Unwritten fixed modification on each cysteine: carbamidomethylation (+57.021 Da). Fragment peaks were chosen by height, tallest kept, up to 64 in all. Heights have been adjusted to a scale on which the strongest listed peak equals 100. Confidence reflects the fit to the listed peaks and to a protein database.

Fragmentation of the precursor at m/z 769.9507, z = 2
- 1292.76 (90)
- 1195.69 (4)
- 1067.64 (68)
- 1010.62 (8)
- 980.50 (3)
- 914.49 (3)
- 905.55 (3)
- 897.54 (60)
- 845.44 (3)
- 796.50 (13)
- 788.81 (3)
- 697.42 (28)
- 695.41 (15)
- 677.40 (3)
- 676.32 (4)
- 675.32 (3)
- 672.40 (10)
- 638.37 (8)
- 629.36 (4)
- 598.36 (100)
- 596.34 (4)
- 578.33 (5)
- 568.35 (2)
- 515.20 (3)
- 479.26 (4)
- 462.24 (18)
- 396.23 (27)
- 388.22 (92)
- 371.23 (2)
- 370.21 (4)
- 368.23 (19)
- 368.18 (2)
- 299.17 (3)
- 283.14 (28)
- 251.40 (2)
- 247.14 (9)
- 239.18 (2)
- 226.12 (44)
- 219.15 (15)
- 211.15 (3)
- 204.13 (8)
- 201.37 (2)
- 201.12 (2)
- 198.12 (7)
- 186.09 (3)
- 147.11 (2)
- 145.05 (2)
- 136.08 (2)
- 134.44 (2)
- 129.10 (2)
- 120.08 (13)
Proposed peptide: VFPQGITVVPLPSGK (99%)
Modified residues: none; Chemical formula: C73H119N17O19; Calculated mass: 1537.8868 Da; Explained intensity: 81%; Backbone bonds with an ion: 11 of 14; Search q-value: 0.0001; Protein: 1-Cys peroxiredoxin (LOC113495619, A0A7E5VPM0); Neutral mass: 1537.887 Da
Peak identities: 598.36: y_6, 388.22: y_4, 1292.76: y_13, 1067.64: y_11, 897.54: y_9, 226.12: internal-PQ, 697.42: y_7, 283.14: internal-PQG, 219.15: a_2, 796.50: y_8, 120.08: imm F, 247.14: b_2, 1010.62: y_10, 204.13: y_2, 638.37: y_13-NH3^2, 198.12: internal-PQ-CO, 370.21: y_4-H2O, 596.34: internal-PQGITV, 1195.69: y_12, 186.09: internal-QG, 211.15: internal-PL, 299.17: internal-QGI, 147.11: y_1, 371.23: internal-GITV, 201.12: internal-TV, 129.10: y_1-H2O

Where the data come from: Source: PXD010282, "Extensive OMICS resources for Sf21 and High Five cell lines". The study covers Spodoptera frugiperda and Trichoplusia ni. Sample conditions: strain: High Five; material: cells; extract: tryptic peptides, high pH reversed-phase prefractionated; method: MaxQuant Andromeda peak list, HCD FTMS. The digest was prepared with trypsin. Charge deconvolution was applied to those fragments whose charge was readable.